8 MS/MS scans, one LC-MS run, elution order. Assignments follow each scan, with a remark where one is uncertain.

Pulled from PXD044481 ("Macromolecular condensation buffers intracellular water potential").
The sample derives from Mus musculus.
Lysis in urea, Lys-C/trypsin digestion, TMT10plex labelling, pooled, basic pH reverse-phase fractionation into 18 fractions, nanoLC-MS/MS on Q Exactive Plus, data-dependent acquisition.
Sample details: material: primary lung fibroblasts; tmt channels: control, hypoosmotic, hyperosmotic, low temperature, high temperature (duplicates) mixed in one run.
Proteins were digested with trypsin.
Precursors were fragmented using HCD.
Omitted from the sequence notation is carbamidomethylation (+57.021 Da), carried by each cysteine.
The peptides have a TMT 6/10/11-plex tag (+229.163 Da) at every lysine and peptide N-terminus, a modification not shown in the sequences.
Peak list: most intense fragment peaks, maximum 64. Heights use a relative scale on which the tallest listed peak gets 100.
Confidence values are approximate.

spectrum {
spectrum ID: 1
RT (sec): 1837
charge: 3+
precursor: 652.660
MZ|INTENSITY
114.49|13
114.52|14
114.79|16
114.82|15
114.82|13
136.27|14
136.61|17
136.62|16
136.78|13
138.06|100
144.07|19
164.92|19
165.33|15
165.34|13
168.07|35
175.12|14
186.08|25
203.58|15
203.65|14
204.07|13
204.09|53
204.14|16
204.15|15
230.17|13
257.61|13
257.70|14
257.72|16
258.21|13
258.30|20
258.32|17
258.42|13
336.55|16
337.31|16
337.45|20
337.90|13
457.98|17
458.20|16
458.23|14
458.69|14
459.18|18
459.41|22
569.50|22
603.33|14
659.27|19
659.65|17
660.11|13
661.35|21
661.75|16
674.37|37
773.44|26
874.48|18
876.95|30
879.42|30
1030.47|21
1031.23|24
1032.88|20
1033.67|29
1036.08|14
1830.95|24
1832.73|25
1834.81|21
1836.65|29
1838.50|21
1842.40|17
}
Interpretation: unassigned

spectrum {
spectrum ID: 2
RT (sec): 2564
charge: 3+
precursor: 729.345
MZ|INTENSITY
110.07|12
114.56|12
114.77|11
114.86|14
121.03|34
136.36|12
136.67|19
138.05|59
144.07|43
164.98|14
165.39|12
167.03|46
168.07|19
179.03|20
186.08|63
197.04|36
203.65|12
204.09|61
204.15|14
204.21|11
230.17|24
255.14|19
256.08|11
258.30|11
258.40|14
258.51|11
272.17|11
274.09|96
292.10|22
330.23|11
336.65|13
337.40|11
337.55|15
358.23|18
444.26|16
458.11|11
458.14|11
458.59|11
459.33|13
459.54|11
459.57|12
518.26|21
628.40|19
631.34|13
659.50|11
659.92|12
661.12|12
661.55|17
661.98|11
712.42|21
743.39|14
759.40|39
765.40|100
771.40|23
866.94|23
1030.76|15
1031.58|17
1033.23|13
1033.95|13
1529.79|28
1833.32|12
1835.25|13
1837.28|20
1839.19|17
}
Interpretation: QCLQPTEATPR with O-linked sugar of composition HexNAc1Hex1NeuAc1 (+656.228 Da); the site is not settled, highly likely, 90%
Fragment assignments: 272.17 = y2 | 444.26 = y4 | 771.40 = y7 | 358.23 = b1 | 518.26 = b2 | 631.34 = b3 | 759.40 = b4 | 255.14 = y2-17 | 330.23 = a1 | 138.05 = ox HexNAc fragment | 144.07 = ox HexNAc fragment | 168.07 = ox HexNAc-2H2O | 186.08 = ox HexNAc-H2O | 204.09 = ox HexNAc | 274.09 = ox NeuAc-H2O | 292.10 = ox NeuAc | 765.40 = Y0^2 | 866.94 = Y1^2 | 1529.79 = Y0 | 230.17 = intact tag

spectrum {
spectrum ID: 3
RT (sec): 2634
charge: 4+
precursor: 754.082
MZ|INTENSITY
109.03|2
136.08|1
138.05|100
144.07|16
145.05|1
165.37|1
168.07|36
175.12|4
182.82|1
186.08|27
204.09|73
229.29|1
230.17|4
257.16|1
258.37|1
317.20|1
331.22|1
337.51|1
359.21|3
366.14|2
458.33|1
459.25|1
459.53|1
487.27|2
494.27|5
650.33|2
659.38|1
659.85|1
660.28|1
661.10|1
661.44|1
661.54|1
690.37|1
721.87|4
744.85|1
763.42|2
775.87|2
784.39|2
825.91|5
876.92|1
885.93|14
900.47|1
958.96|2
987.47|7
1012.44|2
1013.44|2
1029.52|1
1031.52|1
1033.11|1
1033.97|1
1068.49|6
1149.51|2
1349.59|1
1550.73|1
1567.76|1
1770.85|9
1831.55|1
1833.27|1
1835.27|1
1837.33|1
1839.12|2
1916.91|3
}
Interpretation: EQYIHEN(HexNAc4Hex3Fuc1)YSR isolated at M+1, highly likely, 90%
Calculated monoisotopic mass: 3011.2968 Da
Source protein: Multifunctional procollagen lysine hydroxylase and glycosyltransferase LH3 (Plod3, Q9R0E1)
Order not shown by the fragments: N7-S9
Fragment assignments: 175.12 = y1 | 359.21 = b1 | 487.27 = b2 | 650.33 = b3 | 763.42 = b4 | 900.47 = b5 | 1029.52 = b6 | 331.22 = a1 | 138.05 = ox HexNAc fragment | 144.07 = ox HexNAc fragment | 168.07 = ox HexNAc-2H2O | 186.08 = ox HexNAc-H2O | 204.09 = ox HexNAc | 366.14 = ox HexHexNAc | 784.39 = Y0^2 | 885.93 = Y1^2 | 958.96 = Y1+Fuc^2 | 987.47 = Y2^2 | 1068.49 = Y3^2 | 1149.51 = Y4^2 | 1567.76 = Y0 | 1770.85 = Y1 | 1916.91 = Y1+Fuc | 136.08 = Y immonium | 230.17 = intact tag

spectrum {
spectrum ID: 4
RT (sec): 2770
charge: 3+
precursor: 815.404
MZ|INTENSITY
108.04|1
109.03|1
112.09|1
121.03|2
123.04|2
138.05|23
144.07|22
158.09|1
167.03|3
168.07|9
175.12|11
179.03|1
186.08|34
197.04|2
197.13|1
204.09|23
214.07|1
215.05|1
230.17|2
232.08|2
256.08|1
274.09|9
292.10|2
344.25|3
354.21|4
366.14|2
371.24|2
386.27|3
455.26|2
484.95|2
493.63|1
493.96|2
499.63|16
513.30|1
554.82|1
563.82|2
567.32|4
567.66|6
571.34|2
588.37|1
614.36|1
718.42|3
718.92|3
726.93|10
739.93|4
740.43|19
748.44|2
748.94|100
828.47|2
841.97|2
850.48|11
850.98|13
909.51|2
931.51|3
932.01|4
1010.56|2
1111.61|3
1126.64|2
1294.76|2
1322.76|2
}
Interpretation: RTTPPTAATPVR, carrying O-linked sugar of composition HexNAc1Hex1NeuAc2 (+947.323 Da) at an undetermined site, highly likely, 90%
Fragment assignments: 175.12 = y1 | 371.24 = y3 | 614.36 = y6 | 909.51 = y9 | 455.26 = y9^2 | 1010.56 = y10 | 1111.61 = y11 | 386.27 = b1 | 588.37 = b3 | 513.30 = b8^2 | 1126.64 = b9 | 563.82 = b9^2 | 1322.76 = b11 | 158.09 = y1-17 | 354.21 = y3-17 | 571.34 = b3-17 | 554.82 = b9-18^2 | 1294.76 = a11 | 138.05 = ox HexNAc fragment | 144.07 = ox HexNAc fragment | 168.07 = ox HexNAc-2H2O | 186.08 = ox HexNAc-H2O | 204.09 = ox HexNAc | 274.09 = ox NeuAc-H2O | 292.10 = ox NeuAc | 366.14 = ox HexHexNAc | 499.63 = Y0^3 | 567.32 = Y1^3 | 748.94 = Y0^2 | 850.48 = Y1^2 | 197.13 = internal PV | 112.09 = R-17 immonium | 230.17 = intact tag | 567.66 = Y1^3 iso1 | 850.98 = Y1^2 iso1

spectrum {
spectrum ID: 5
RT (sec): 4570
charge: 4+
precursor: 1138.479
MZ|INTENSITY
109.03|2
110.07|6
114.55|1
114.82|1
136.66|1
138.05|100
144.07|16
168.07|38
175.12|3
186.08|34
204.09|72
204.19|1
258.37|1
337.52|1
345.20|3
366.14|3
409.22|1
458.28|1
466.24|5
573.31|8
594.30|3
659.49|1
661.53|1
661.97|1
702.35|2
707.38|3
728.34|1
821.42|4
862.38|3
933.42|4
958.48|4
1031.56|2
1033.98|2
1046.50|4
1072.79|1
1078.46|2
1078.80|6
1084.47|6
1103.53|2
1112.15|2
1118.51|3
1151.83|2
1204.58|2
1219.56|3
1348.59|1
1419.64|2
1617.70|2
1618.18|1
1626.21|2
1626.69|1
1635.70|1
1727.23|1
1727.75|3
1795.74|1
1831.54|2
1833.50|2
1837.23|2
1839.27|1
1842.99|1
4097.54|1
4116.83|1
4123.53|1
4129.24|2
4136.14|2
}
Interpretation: no reliable match

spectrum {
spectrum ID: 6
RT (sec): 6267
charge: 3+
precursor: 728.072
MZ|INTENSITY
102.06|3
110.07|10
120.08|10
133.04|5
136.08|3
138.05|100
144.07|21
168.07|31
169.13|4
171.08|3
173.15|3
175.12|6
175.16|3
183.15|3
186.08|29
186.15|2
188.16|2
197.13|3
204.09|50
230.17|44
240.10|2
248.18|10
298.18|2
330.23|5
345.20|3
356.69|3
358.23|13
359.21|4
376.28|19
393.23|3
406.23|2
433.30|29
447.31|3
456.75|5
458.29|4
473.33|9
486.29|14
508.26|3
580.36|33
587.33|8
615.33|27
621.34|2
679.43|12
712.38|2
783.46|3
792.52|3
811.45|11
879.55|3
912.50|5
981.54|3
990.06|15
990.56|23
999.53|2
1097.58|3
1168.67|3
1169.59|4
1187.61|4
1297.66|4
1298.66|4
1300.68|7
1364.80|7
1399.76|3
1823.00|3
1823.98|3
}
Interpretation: QQEPVTSTSLVFGK, carrying O-linked sugar of composition HexNAc1 (+203.079 Da) at an undetermined site, highly likely, 90%
Fragment assignments: 376.28 = y1 | 433.30 = y2 | 580.36 = y3 | 679.43 = y4 | 792.52 = y5 | 879.55 = y6 | 1168.67 = y9 | 1364.80 = y11 | 358.23 = b1 | 486.29 = b2 | 615.33 = b3 | 712.38 = b4 | 811.45 = b5 | 912.50 = b6 | 999.53 = b7 | 1187.61 = b9 | 1399.76 = b11 | 330.23 = a1 | 458.29 = a2 | 587.33 = a3 | 783.46 = a5 | 138.05 = ox HexNAc fragment | 144.07 = ox HexNAc fragment | 168.07 = ox HexNAc-2H2O | 186.08 = ox HexNAc-H2O | 204.09 = ox HexNAc | 990.06 = Y0^2 | 169.13 = internal PV-28 | 197.13 = internal PV | 298.18 = internal PVT | 102.06 = E immonium | 120.08 = F immonium | 230.17 = intact tag | 990.56 = Y0^2 iso1

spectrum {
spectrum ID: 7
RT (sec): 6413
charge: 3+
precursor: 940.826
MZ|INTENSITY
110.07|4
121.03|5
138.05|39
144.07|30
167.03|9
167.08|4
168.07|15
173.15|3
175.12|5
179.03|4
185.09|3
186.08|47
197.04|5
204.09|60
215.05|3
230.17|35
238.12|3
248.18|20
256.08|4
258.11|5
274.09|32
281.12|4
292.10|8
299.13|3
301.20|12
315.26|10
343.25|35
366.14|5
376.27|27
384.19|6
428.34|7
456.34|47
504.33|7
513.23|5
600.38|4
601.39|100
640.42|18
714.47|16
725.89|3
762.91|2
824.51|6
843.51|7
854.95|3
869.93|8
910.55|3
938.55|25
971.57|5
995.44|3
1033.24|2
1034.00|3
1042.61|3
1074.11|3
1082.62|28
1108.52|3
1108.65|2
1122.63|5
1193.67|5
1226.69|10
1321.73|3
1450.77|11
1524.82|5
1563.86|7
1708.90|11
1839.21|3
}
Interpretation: LLPSPSNPSAQELPQK with O-linked sugar of composition HexNAc1Hex1NeuAc1 (+656.228 Da); the site is not settled, highly likely, 90%
Fragment assignments: 376.27 = y1 | 504.33 = y2 | 601.39 = y3 | 301.20 = y3^2 | 714.47 = y4 | 843.51 = y5 | 971.57 = y6 | 1042.61 = y7 | 1226.69 = y9 | 1524.82 = y12 | 762.91 = y12^2 | 1708.90 = y14 | 854.95 = y14^2 | 343.25 = b1 | 456.34 = b2 | 640.42 = b4 | 824.51 = b6 | 938.55 = b7 | 1122.63 = b9 | 1193.67 = b10 | 1321.73 = b11 | 1450.77 = b12 | 1563.86 = b13 | 315.26 = a1 | 428.34 = a2 | 910.55 = a7 | 138.05 = ox HexNAc fragment | 144.07 = ox HexNAc fragment | 168.07 = ox HexNAc-2H2O | 186.08 = ox HexNAc-H2O | 204.09 = ox HexNAc | 274.09 = ox NeuAc-H2O | 292.10 = ox NeuAc | 366.14 = ox HexHexNAc | 1082.62 = Y0^2 | 167.08 = internal PS-18 | 185.09 = internal PS | 258.11 = internal QE | 281.12 = internal PSN-18 | 299.13 = internal PSN | 384.19 = internal PSAQ | 513.23 = internal PSAQE | 230.17 = intact tag

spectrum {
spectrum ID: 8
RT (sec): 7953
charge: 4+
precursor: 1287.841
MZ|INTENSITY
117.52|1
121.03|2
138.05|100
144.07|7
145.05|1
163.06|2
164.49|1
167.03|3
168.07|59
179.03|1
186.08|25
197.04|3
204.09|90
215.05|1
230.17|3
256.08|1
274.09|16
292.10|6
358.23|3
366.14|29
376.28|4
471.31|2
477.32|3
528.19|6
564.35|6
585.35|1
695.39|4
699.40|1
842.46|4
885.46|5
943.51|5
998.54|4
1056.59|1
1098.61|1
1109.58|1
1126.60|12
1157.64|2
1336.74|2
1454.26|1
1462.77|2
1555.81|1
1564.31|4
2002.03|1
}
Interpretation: QLNNGELQPLSENTTLTFMSTK, glycosylated (about 2223 Da of glycan, composition uncertain), taking the precursor as the M+1 isotope peak, highly likely, 90%
Fragment assignments: 376.28 = y1 | 477.32 = y2 | 564.35 = y3 | 695.39 = y4 | 842.46 = y5 | 943.51 = y6 | 1056.59 = y7 | 1157.64 = y8 | 358.23 = b1 | 471.31 = b2 | 585.35 = b3 | 699.40 = b4 | 885.46 = b6 | 998.54 = b7 | 1126.60 = b8 | 1336.74 = b10 | 1109.58 = b8-17 | 1098.61 = a8 | 138.05 = ox HexNAc fragment | 144.07 = ox HexNAc fragment | 168.07 = ox HexNAc-2H2O | 186.08 = ox HexNAc-H2O | 204.09 = ox HexNAc | 366.14 = ox HexHexNAc | 528.19 = ox Hex2HexNAc | 1462.77 = Y0^2 | 1564.31 = Y1^2 | 230.17 = intact tag